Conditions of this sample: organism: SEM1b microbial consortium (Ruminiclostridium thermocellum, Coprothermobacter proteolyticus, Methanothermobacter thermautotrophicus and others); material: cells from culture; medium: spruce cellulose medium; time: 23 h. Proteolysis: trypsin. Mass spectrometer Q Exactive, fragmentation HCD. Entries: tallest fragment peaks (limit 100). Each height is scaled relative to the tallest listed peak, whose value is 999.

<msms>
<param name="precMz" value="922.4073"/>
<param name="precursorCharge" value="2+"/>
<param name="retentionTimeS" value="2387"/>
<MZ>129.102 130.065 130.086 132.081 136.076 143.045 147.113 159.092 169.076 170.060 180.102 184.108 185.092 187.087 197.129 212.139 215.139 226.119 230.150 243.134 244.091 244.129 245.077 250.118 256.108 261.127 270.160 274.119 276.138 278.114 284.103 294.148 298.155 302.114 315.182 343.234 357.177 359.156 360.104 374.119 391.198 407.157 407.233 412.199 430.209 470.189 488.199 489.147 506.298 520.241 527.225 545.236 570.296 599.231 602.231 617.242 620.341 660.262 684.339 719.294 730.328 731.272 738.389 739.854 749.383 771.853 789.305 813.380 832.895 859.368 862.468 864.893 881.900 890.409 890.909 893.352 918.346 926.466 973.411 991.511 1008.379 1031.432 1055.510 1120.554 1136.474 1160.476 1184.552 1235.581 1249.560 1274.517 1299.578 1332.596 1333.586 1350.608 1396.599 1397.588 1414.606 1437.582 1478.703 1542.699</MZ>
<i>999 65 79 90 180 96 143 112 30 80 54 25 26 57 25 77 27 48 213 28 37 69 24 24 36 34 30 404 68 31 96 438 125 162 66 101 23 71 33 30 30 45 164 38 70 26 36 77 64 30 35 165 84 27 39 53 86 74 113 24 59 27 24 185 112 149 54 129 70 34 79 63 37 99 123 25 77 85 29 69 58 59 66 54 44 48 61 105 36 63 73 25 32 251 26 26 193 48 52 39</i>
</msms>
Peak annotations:
  147.113 y1 +K
  294.148 y2 +M(ox)
  407.233 y3 +L
  570.296 y4 +Y
  684.339 y5 +N
  813.380 y6 +E
  926.466 y7 +I
  1055.510 y8 +E
  1184.552 y9 +E
  1299.578 y10 +D
  1414.606 y11 +D
  1542.699 y12 +K
  771.853 y12 2+
  864.893 y13 2+ +W
  302.114 b2 +DW
  430.209 b3 +K
  545.236 b4 +D
  660.262 b5 +D
  789.305 b6 +E
  918.346 b7 +E
  1031.432 b8 +I
  1160.476 b9 +E
  1274.517 b10 +N
  1437.582 b11 +Y
  719.294 b11 2+
  129.102 y1-H2O
  130.086 y1-NH3
  230.150 y2-CH4SO
  276.138 y2-H2O
  343.234 y3-CH4SO
  506.298 y4-CH4SO
  620.341 y5-CH4SO
  749.383 y6-CH4SO
  862.468 y7-CH4SO
  991.511 y8-CH4SO
  1120.554 y9-CH4SO
  1235.581 y10-CH4SO
  1350.608 y11-CH4SO
  1396.599 y11-H2O
  1397.588 y11-NH3
  1478.703 y12-CH4SO
  739.854 y12-CH4SO 2+
  832.895 y13-CH4SO 2+
  284.103 b2-H2O
  412.199 b3-H2O
  527.225 b4-H2O
  274.119 a2
  890.409 precursor-CH4SO 2+
  215.139 internal EI-CO
  243.134 internal EI
  244.091 internal EN
  244.129 internal KD
  245.077 internal DE
  250.118 internal NY-CO
  261.127 internal LM(ox)
  278.114 internal NY
  315.182 internal WK
  357.177 internal IEN
  359.156 internal KDD
  360.104 internal DDE
  374.119 internal DEE
  391.198 internal NYL
  407.157 internal ENY
  488.199 internal KDDE
  489.147 internal DDEE
  520.241 internal IENY
  136.076 Imm-Y
  159.092 Imm-W
  890.909 precursor-CH4SO 2+ 13C
Candidate peptides:
1) DWKDDEEIENYLM(ox)K (99%)
Molecular formula: C80H118N18O30S
Precursor mass error: +1.0 ppm
Cleavages seen: 13 of 13
Source protein: Citrate synthase (Cthe_3027, A3DJU4)
Location: 302-315
Taxon: Acetivibrio thermocellus
Measured neutral mass: 1842.800 Da
Residues the ladder does not order: none